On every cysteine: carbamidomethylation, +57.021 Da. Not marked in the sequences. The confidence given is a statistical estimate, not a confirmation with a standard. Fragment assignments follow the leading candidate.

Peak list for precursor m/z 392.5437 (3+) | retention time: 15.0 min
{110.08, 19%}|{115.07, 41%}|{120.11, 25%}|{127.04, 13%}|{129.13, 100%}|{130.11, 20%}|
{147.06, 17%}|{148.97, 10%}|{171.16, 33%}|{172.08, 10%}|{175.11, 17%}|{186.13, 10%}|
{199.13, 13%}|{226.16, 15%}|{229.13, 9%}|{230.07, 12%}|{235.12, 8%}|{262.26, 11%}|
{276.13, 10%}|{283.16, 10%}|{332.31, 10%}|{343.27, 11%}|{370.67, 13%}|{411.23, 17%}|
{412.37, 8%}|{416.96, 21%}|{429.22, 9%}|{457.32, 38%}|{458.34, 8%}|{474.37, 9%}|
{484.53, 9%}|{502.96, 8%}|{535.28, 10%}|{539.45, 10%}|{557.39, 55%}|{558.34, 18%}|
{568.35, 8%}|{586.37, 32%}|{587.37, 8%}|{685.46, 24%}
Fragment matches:
115.07 b2
120.11 Imm-F
129.13 y1-H2O
147.06 y1
229.13 b4
332.31 y3
343.27 y6++
416.96 y7++
474.37 y8++
502.96 y9++
557.39 y5
558.34 y5 isotope
685.46 y6
Best candidate: GGGGDFKPQGKK, almost certain, 99%
Modifications: none | Elemental formula: C51H82N16O16 | Mass error: -0.2 ppm | Intensity explained: 48% | Protein's organism: Mus musculus | Measured neutral mass: 1174.609 Da | Stretches of unproven order: P8-Q9, G10-K11

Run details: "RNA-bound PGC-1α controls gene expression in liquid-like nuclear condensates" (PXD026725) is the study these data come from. The sample was prepared from Mus musculus. The study asks how the C-terminal domain of the transcriptional coactivator PGC-1α binds RNA and assembles protein complexes in muscle cells. Recombinant His-tagged PGC-1α CTD was used to pull down interacting proteins from C2C12 myotube nuclear extracts, with or without RNase treatment, against no-bait controls; TMT proteomics was also performed. Proteolysis: trypsin. Fragment tolerance: 0.5 m/z.